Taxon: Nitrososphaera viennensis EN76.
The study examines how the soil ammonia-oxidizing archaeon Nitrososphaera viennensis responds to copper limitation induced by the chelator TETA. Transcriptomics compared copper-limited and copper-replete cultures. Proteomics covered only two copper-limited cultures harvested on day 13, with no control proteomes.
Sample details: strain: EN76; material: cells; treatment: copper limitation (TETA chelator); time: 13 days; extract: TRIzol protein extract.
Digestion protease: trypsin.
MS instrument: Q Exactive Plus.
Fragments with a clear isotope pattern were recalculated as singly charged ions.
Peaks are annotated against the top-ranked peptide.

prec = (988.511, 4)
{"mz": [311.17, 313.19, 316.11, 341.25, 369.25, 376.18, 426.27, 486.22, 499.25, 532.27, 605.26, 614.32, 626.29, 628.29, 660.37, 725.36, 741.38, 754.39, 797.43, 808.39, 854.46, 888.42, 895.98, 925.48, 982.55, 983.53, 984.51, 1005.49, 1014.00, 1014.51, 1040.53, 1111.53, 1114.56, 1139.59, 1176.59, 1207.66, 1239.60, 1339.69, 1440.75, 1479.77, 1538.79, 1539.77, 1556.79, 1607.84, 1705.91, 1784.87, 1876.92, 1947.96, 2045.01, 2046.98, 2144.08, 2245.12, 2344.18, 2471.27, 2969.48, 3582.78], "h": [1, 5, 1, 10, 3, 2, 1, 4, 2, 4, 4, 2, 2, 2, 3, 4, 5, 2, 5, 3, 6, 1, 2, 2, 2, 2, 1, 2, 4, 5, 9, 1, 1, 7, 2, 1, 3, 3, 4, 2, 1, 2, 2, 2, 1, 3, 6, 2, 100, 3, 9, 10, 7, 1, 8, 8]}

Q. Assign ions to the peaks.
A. 2045.01 y19, 2245.12 y21, 341.25 a4, 1040.53 y9, 2144.08 y20, 3582.78 y34, 2969.48 y28, 1139.59 y10, 2344.18 y22, 1876.92 y17, 854.46 b9, 797.43 y7, 1014.51 y19-17^2, 741.38 b8, 313.19 int AAIG, 1440.75 y13, 532.27 y5, 605.26 int PAGTYD, 1014.00 y19-18^2, 660.37 y6, 369.25 b4, 895.98 b18-17^2, 1607.84 b16, 626.29 int PQGSQQ, 1947.96 y18, 982.55 b10, 1479.77 b15, 376.18 y3, 426.27 b5, 1207.66 b12, 1114.56 y21-17^2, 316.11 int GEE

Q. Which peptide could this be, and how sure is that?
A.
* IAAIGGEELKPQGSQQVTVPAGTYDTTVVGWHKGVDNK (confident)

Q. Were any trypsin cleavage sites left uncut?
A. The peptide has 1, after K33.

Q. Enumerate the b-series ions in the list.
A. b4, b5, b8, b9, b10, b12, b15 and b16.

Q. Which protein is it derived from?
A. Uncharacterized protein (NVIE_027290, A0A060HPE4), residues 241 to 278.

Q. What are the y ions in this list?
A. y3, y5, y6, y7, y9, y10, y13, y17, y18, y19, y20, y21, y22, y28 and y34.